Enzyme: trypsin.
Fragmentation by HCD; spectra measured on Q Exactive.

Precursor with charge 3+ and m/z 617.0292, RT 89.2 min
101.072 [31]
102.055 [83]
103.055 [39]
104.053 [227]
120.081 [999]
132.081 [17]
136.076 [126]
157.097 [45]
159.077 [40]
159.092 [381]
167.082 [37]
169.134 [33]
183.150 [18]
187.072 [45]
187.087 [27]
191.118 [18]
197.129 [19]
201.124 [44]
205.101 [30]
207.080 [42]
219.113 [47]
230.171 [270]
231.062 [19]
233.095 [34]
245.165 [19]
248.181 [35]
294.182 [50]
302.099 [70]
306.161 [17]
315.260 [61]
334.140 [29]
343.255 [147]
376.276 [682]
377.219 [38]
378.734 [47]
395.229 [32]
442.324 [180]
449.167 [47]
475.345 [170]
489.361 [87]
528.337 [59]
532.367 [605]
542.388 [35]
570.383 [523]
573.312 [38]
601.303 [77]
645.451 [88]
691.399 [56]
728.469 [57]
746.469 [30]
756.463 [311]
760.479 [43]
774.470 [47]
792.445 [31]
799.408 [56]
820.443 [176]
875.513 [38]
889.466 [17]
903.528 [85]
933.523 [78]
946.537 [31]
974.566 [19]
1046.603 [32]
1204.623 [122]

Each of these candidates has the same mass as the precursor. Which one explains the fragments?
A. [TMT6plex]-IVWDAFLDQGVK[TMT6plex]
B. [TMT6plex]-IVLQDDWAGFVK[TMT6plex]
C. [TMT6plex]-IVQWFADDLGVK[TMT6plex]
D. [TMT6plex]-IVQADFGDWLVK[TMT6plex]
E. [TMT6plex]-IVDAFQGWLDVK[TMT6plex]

C - [TMT6plex]-IVQWFADDLGVK[TMT6plex]. Matched ions (b and y): 5 for A, 4 for B, 14 for C, 6 for D and 5 for E.

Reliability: confident
Annotated peaks: Q immonium 101.072, F immonium 120.081, internal GV 157.097, internal AD-CO 159.077, W immonium 159.092, internal AD 187.072, internal FA-CO 191.118, internal FA 219.113, whole tag 230.171, internal DD 231.062, internal ADD 302.099, a_1 315.260, internal FAD 334.140, b_1 343.255, y_1 376.276, b_2 442.324, internal FADD 449.167, y_2 475.345, y_3 532.367, a_3 542.388, b_3 570.383, y_4 645.451, a_4 728.469, b_4 756.463, y_5 760.479, y_6 875.513, b_5 903.528, y_7 946.537, b_6 974.566, b_8 1204.623